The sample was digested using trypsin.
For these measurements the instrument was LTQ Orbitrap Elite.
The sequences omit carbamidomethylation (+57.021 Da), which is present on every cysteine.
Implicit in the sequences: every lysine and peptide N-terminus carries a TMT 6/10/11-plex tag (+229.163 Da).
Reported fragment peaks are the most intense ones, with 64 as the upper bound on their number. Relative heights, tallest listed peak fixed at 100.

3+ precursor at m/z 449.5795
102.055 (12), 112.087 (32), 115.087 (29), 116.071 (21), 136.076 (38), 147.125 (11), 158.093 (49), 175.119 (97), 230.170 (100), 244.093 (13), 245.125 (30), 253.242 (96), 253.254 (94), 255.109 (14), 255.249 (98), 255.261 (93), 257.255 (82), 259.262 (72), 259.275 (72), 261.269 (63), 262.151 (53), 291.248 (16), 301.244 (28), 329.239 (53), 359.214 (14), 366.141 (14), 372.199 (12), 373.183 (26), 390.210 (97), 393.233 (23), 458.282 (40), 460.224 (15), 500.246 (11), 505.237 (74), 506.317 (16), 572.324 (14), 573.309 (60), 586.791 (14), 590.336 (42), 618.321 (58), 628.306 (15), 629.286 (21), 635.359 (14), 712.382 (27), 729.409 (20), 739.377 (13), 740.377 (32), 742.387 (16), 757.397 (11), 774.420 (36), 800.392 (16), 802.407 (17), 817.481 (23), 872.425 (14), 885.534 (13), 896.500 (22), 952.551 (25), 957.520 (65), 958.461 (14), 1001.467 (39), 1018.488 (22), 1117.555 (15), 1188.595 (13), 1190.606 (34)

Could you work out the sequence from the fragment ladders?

For precursor m/z 449.5795 and charge 3+: neutral mass 1345.717 Da.

With water plus a proton (19.018) as the starting point, the y ladder from the C-terminus reads:
y1 175.119: +156.101 = R
y2 262.151: +87.032 = S
y3 390.210: +128.059 = Q
y4 505.237: +115.027 = D
y5 618.321: +113.084 = L/I
y6 774.420: +156.099 = R
y8 1018.488: +244.068 = possibly D + E (order not shown)
Beyond the last y ion, up to the whole peptide (MH+): 328.24 = V with the terminal +229.16

b ions, from the N-terminus, starting at a proton (1.007):
b1 329.239: +328.232 = V with the terminal +229.16
b2 458.282: +129.043 = E
b3 573.309: +115.027 = D
b4 729.409: +156.100 = R
b6 957.520: +228.111 = possibly D + L/I, or E + V, or M + P (order not shown)
From the last b ion up to MH+ less water: 371.19 = a gap (residues unknown)

Answer: the peptide is VEDRLDQSR, with calculated mass 1345.715 Da. Telling L from I takes more than these masses.

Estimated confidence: 99%
Matched peaks:
102.055	imm(E)
112.087	imm(R-NH3)
158.093	y(1)-NH3
175.119	y(1)
230.170	cleaved tag
245.125	y(2)-NH3
262.151	y(2)
301.244	a(1)
329.239	b(1)
372.199	y(3)-H2O
373.183	y(3)-NH3
390.210	y(3)
458.282	b(2)
500.246	int DRLD
505.237	y(4)
573.309	b(3)
618.321	y(5)
712.382	b(4)-NH3
729.409	b(4)
757.397	y(6)-NH3
774.420	y(6)
872.425	y(7)-NH3
957.520	b(6)
1001.467	y(8)-NH3
1018.488	y(8)